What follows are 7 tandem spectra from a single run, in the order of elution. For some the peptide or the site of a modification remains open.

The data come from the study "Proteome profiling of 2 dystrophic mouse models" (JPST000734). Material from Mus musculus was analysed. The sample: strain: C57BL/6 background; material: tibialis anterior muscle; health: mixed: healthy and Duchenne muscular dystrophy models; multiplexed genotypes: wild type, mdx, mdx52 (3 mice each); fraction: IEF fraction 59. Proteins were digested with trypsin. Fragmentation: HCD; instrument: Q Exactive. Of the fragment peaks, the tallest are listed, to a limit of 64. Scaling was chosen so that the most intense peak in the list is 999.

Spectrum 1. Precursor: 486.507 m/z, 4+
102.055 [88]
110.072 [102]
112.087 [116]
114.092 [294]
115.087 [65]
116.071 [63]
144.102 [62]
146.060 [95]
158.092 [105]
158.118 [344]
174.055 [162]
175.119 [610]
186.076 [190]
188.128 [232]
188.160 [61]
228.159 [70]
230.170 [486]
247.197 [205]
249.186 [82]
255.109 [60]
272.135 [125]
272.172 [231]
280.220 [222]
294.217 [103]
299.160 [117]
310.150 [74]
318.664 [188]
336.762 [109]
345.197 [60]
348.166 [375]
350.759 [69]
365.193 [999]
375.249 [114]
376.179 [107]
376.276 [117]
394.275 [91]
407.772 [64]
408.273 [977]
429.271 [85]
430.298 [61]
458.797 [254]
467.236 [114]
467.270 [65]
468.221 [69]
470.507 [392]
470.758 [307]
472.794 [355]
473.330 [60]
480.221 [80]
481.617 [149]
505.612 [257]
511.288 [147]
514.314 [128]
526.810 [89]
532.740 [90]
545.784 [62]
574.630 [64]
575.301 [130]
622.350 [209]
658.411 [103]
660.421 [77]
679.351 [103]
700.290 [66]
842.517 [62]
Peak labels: E immonium = 102.055 | R-NH3 immonium = 112.087 | y1-NH3 = 158.092 | y1 = 175.119 | whole tag = 230.170 | b1(2+) = 294.217 | y4-NH3(2+) = 310.150 | y4(2+) = 318.664 | y2-NH3 = 348.166 | b2(2+) = 350.759 | y2 = 365.193 | y5(2+) = 376.179 | b3(2+) = 408.273 | precursor-CH4SO(4+) = 470.507 | precursor-CH4SO(4+) isotope = 470.758 | b4(2+) = 472.794 | y3 = 480.221
Putative peptide: (tmt)-K(tmt)LDEM(ox)TDRDW(kyn)R (strong)
Modifications: a TMT 6/10/11-plex tag on the N-terminus, a TMT 6/10/11-plex tag on K1, oxidation on M5 and oxidation to kynurenine on W10
Calculated mass: 1941.9984 Da
Cleavages seen: 9 of 10
Protein: Probable ATP-dependent RNA helicase DDX23 (Ddx23, D3Z0M9)
Taxon: Mus musculus
Residues whose order the peaks leave open: M5-T6

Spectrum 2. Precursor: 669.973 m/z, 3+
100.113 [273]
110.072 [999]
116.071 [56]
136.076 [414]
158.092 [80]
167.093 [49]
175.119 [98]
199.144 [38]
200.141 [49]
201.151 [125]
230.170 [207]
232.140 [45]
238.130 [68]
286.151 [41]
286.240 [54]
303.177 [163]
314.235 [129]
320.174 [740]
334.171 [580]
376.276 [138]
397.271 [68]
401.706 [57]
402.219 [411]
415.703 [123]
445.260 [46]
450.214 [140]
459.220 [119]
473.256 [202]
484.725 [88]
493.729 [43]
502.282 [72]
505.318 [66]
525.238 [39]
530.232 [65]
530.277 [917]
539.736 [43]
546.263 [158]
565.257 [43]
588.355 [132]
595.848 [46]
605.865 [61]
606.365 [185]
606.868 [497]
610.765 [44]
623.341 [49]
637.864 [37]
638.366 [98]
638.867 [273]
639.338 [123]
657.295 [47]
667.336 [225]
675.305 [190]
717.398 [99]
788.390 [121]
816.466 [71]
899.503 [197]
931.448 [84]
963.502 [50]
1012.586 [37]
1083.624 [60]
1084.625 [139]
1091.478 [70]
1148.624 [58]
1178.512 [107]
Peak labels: H immonium = 110.072 | Y immonium = 136.076 | y1-NH3 = 158.092 | y1 = 175.119 | whole tag = 230.170 | y2 = 232.140 | y3-NH3 = 286.151 | y3 = 303.177 | b5(2+) = 334.171 | b2 = 402.219 | b6(2+) = 415.703 | a3 = 445.260 | b7-H2O(2+) = 450.214 | b7(2+) = 459.220 | b3 = 473.256 | a4 = 502.282 | b8-H2O(2+) = 530.232 | b4 = 530.277 | y5 = 546.263 | b9(2+) = 610.765 | a5 = 639.338 | y6-H2O = 657.295 | b5 = 667.336 | y6 = 675.305 | y7 = 788.390 | y8 = 931.448 | y9 = 1091.478 | y10 = 1178.512
Putative peptide: (tmt)-GDAGHYSC(cam)E(me)IENEAGR (strong)
Modifications: a TMT 6/10/11-plex tag on the N-terminus, carbamidomethylation on C8 and methylation on E9
Calculated mass: 2006.8955 Da
Cleavages seen: 13 of 15
Protein: Titin (Ttn, A2ASS6)
Taxon: Mus musculus
Residues whose order the peaks leave open: G1-D2, N12-E13

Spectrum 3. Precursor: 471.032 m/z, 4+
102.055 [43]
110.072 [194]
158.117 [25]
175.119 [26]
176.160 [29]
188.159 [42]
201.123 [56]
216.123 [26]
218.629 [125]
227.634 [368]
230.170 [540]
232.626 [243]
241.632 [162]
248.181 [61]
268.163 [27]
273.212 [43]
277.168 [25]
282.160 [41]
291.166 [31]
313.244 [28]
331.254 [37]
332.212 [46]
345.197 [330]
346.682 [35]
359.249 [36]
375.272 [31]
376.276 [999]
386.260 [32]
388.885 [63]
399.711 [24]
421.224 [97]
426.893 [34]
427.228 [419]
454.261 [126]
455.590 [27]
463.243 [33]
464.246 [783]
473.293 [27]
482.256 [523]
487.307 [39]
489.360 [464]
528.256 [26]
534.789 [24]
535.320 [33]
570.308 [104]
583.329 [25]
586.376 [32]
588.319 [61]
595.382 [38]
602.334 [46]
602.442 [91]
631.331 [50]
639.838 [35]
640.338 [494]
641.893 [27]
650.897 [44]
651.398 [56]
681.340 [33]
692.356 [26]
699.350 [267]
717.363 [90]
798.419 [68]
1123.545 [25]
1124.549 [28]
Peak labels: H immonium = 110.072 | whole tag = 230.170 | b2-H2O(2+) = 232.626 | b2(2+) = 241.632 | b3-H2O(2+) = 282.160 | b3(2+) = 291.166 | b1 = 345.197 | b4(2+) = 346.682 | y1-NH3 = 359.249 | y1 = 376.276 | b6(3+) = 388.885 | b7(3+) = 427.228 | a2 = 454.261 | b2-H2O = 464.246 | K(tmt)D internal = 473.293 | b2 = 482.256 | y2 = 489.360 | y6-H2O(2+) = 586.376 | K(tmt)DD internal = 588.319 | y6(2+) = 595.382 | y3 = 602.442 | b7-H2O(2+) = 631.331 | b7(2+) = 640.338 | y7-H2O(2+) = 641.893 | y7(2+) = 650.897 | y7(2+) isotope = 651.398 | b4 = 692.356 | E(-h2o)K(tmt)DD internal = 699.350
Putative peptide: (tmt)-DHVE(-h2o)K(tmt)DDIIK(tmt) (weak) / (tmt)-DHVEK(tmt)D(-h2o)DIIK(tmt) (very weak) / (tmt)-DHVEK(tmt)DD(-h2o)IIK(tmt) (very weak)
The site of the modification is ambiguous.
Protein: Kelch-like protein 41 (Klhl41, A2AUC9)
Taxon: Mus musculus

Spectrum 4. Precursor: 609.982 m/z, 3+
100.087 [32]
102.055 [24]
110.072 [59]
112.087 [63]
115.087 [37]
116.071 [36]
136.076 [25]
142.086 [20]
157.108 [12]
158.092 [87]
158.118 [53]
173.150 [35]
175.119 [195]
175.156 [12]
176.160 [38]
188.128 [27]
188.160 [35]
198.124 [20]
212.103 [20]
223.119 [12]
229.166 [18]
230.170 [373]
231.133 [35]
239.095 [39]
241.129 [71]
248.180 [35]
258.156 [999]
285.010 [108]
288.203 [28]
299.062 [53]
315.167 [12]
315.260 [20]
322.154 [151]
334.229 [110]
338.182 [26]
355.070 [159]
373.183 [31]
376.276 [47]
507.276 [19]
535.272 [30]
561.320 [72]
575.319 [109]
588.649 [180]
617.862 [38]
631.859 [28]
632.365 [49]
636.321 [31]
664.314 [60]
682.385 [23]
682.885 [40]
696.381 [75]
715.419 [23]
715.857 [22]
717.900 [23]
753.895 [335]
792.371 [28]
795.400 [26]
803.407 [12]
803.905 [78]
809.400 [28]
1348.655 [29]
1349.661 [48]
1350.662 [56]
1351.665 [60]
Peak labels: E immonium = 102.055 | R-NH3 immonium = 112.087 | y1-H2O = 157.108 | y1-NH3 = 158.092 | y1 = 175.119 | whole tag = 230.170 | y2-CH4SO = 258.156 | y2 = 322.154 | y3-CH4SO = 373.183 | a2 = 507.276 | b2 = 535.272 | b5(2+) = 575.319 | precursor-CH4SO(3+) = 588.649 | b6(2+) = 631.859 | a3 = 636.321 | b3 = 664.314 | b7(2+) = 696.381 | K(tmt)LED internal = 715.419 | b8(2+) = 753.895 | b4 = 792.371
Putative peptide: (tmt)-SW(diox)EQK(tmt)LEDM(ox)R (strong)
Modifications: a TMT 6/10/11-plex tag on the N-terminus, dioxidation on W2, a TMT 6/10/11-plex tag on K5 and oxidation on M9
Calculated mass: 1826.9238 Da
Cleavages seen: 8 of 9
Protein: Hsp90 co-chaperone Cdc37 (Cdc37, Q61081)
Taxon: Mus musculus
Residues whose order the peaks leave open: S1-W2

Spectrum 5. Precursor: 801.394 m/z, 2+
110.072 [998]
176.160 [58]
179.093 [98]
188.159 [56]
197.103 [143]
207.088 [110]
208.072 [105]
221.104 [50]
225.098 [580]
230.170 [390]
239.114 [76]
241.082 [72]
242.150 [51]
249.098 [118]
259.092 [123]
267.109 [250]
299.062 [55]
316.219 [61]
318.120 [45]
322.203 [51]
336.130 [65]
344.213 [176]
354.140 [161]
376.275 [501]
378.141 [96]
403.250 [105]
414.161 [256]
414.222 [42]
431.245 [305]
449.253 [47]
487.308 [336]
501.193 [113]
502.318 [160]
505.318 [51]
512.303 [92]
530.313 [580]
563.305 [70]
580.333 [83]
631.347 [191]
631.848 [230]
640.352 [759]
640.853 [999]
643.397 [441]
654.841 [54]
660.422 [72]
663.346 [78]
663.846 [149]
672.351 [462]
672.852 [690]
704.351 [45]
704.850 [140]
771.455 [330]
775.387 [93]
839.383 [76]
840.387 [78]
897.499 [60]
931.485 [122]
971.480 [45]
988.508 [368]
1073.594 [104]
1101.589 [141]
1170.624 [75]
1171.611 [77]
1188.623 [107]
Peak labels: H immonium = 110.072 | whole tag = 230.170 | y2-H2O = 259.092 | a1 = 316.219 | SHE-H2O internal = 336.130 | b1 = 344.213 | SHE internal = 354.140 | a2 = 403.250 | y3 = 414.161 | b2-NH3 = 414.222 | b2 = 431.245 | y4 = 501.193 | a3 = 502.318 | b3-H2O = 512.303 | b3 = 530.313 | b4 = 643.397 | b10(2+) = 663.346 | b5 = 771.455 | b6 = 931.485 | b7-NH3 = 971.480 | b7 = 988.508 | a8 = 1073.594 | b8 = 1101.589 | b9 = 1188.623
Putative peptide: (tmt)-NSVLQC(cam)GISHEE (very strong)
Modifications: a TMT 6/10/11-plex tag on the N-terminus and carbamidomethylation on C6
Calculated mass: 1600.7718 Da
Cleavages seen: 10 of 11
Protein: AMP deaminase 1 (Ampd1, Q3V1D3)
Taxon: Mus musculus
Residues whose order the peaks leave open: none

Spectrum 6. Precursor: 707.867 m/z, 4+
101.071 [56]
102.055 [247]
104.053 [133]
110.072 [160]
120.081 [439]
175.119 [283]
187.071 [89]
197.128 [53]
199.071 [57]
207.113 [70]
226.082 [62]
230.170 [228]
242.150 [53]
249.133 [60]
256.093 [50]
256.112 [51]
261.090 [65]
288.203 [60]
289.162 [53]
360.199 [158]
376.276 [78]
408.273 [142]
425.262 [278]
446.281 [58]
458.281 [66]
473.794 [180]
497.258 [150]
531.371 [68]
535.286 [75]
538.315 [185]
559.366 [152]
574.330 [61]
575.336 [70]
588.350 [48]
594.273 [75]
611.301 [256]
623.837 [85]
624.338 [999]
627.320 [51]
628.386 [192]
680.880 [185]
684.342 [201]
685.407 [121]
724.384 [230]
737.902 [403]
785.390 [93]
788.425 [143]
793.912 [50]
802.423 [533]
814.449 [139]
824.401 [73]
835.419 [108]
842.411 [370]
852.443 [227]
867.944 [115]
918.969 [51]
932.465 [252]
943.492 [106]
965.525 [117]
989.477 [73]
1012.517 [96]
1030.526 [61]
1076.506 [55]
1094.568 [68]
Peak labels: Q immonium = 101.071 | E immonium = 102.055 | M immonium = 104.053 | H immonium = 110.072 | y1 = 175.119 | EG internal = 187.071 | whole tag = 230.170 | IQ internal = 242.150 | y4(2+) = 249.133 | ME internal = 261.090 | y2 = 289.162 | y3 = 360.199 | b2(2+) = 408.273 | b1 = 458.281 | b3(2+) = 473.794 | y4 = 497.258 | b9(3+) = 535.286 | b4(2+) = 538.315 | y5-NH3 = 594.273 | y5 = 611.301 | b6(2+) = 624.338 | b7(2+) = 680.880 | y6 = 724.384 | b8(2+) = 737.902 | b9-NH3(2+) = 793.912 | b9(2+) = 802.423 | y7-NH3 = 835.419 | y7 = 852.443 | b10(2+) = 867.944 | b11(2+) = 932.465 | precursor(3+) = 943.492 | y8 = 965.525 | y9 = 1094.568
Putative peptide: (tmt)-K(succ)K(tmt)MEGDLNEMEIQLNHANR (strong)
Modifications: a TMT 6/10/11-plex tag on the N-terminus, succinylation on K1 and a TMT 6/10/11-plex tag on K2
Calculated mass: 2827.4362 Da
Cleavages seen: 17 of 18
Residues whose order the peaks leave open: G5-D6

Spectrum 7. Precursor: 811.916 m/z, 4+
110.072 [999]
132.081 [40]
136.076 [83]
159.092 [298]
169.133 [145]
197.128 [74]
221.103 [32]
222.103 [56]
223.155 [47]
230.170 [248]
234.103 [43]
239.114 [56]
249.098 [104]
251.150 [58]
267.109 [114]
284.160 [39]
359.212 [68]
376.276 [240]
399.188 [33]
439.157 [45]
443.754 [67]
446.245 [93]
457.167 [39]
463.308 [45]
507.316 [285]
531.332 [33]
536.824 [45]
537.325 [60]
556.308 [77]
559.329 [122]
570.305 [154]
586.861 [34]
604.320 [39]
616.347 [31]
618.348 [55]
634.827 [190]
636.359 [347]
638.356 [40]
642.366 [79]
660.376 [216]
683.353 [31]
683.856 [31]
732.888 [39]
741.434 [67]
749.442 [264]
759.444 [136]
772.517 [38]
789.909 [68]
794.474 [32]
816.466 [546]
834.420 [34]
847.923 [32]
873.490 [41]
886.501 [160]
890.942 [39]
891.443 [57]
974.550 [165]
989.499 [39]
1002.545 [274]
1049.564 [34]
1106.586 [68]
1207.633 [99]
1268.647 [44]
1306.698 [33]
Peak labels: H immonium = 110.072 | Y immonium = 136.076 | W immonium = 159.092 | PV-CO internal = 169.133 | PV internal = 197.128 | HL-CO internal = 223.155 | whole tag = 230.170 | HE-CO internal = 239.114 | HE-H2O internal = 249.098 | HL internal = 251.150 | HE internal = 267.109 | PVS internal = 284.160 | b1 = 359.212 | y1 = 376.276 | PVSN(deam) internal = 399.188 | y5(2+) = 443.754 | b2 = 446.245 | y2 = 507.316 | a3 = 531.332 | b3 = 559.329 | b8(2+) = 570.305 | y8(2+) = 604.320 | y3-H2O = 618.348 | b9(2+) = 634.827 | y3 = 636.359 | b4-H2O = 642.366 | b4 = 660.376 | b10(2+) = 683.353 | b10(2+) isotope = 683.856 | b11(2+) = 732.888 | b5-H2O = 741.434 | y4 = 749.442 | b5 = 759.444 | y13(2+) = 789.909 | b6 = 816.466 | y5 = 886.501 | b15(2+) = 890.942 | b15(2+) isotope = 891.443 | a7 = 974.550 | b7 = 1002.545 | y6 = 1049.564 | y7 = 1106.586 | y8 = 1207.633 | b9 = 1268.647 | y9 = 1306.698
Putative peptide: (tmt)-ESITVGWHEPVSN(deam)GGSAVTGYHLEMK(tmt) (strong)
Modifications: a TMT 6/10/11-plex tag on the N-terminus, deamidation on N13 and a TMT 6/10/11-plex tag on K26
Calculated mass: 3243.6276 Da
Cleavages seen: 22 of 25
Protein: Titin (Ttn, A2ASS6)
Taxon: Mus musculus
Residues whose order the peaks leave open: S12-N13, S16-A17